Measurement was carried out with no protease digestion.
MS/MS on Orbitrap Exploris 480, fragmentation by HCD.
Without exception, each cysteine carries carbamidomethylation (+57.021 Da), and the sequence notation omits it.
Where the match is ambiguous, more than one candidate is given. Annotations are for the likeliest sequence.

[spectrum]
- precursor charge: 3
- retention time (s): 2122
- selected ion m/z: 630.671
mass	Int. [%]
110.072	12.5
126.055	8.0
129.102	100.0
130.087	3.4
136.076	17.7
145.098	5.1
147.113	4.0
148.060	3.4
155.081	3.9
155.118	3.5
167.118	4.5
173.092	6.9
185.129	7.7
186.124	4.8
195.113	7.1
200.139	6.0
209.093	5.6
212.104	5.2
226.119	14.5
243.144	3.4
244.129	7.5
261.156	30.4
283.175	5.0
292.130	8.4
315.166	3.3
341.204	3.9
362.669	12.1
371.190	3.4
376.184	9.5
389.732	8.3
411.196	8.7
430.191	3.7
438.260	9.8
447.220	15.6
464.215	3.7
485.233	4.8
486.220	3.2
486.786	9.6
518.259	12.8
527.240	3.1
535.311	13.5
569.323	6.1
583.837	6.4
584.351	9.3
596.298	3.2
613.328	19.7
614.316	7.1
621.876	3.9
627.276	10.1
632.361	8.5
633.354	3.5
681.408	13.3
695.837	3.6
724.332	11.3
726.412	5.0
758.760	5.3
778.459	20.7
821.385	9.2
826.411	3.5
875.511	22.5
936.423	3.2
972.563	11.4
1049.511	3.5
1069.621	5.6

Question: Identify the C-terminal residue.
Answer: K (lysine).

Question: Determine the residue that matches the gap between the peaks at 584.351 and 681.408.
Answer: Spacing 97.057 -> proline (P), residue mass 97.053.

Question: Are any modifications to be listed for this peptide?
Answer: Nope.

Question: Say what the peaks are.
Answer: 147.11 y1 | 584.35 y5 | 681.41 y6 | 341.20 y6++ | 778.46 y7 | 389.73 y7++ | 875.51 y8 | 438.26 y8++ | 972.56 y9 | 486.79 y9++ | 1069.62 y10 | 535.31 y10++ | 583.84 y11++ | 632.36 y12++ | 173.09 b2 | 464.22 b4 | 627.28 b5 | 724.33 b6 | 821.39 b7 | 129.10 y1-H2O | 130.09 y1-NH3 | 155.08 b2-H2O | 145.10 a2 | 136.08 Y immonium

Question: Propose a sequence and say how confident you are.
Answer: TAYQYPPPPPPPPPSRK (secure)

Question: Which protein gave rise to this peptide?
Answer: Probable ATP-dependent RNA helicase DDX17 (DDX17, Q92841), residues 713 to 729.

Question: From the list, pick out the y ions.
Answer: y1, y5, y6, y7, y8, y9, y10, y11 and y12.